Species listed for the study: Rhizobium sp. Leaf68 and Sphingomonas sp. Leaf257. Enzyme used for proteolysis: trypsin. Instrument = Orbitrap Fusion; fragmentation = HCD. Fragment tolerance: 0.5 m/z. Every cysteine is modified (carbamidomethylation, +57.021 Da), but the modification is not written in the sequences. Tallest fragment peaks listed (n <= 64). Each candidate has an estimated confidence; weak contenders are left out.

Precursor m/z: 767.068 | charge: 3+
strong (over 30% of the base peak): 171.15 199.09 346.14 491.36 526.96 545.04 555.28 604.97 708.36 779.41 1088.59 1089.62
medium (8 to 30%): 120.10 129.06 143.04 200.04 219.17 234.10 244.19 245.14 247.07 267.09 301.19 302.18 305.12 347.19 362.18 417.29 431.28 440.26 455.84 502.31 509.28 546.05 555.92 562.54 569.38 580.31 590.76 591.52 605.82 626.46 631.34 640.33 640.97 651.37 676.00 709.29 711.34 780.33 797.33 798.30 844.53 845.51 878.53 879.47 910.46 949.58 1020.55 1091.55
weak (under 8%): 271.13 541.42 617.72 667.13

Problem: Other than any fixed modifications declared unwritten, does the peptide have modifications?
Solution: No, nothing to report.

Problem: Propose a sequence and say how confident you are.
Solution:
* EHPYAAAGIAAGVAAAVAGAAFGASK (99%)

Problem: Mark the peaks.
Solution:
* 120.10 = imm. F
* 129.06 = y1-H2O
* 234.10 = y2
* 267.09 = b2
* 305.12 = y3
* 346.14 = b3-H2O
* 362.18 = y4
* 455.84 = b9^2
* 491.36 = b10^2
* 509.28 = y5
* 526.96 = b11^2
* 555.28 = b12^2
* 580.31 = y6
* 604.97 = b13^2
* 631.34 = b14-H2O^2
* 640.33 = b14^2
* 651.37 = y7
* 667.13 = b15-H2O^2
* 676.00 = b15^2
* 708.36 = y8
* 709.29 = y8 iso1
* 711.34 = b16^2
* 779.41 = y9
* 780.33 = y9 iso1
* 797.33 = b8
* 798.30 = b8 iso1
* 878.53 = y10
* 879.47 = y10 iso1
* 910.46 = b9
* 949.58 = y11
* 1020.55 = y12
* 1091.55 = y13 or b12-H2O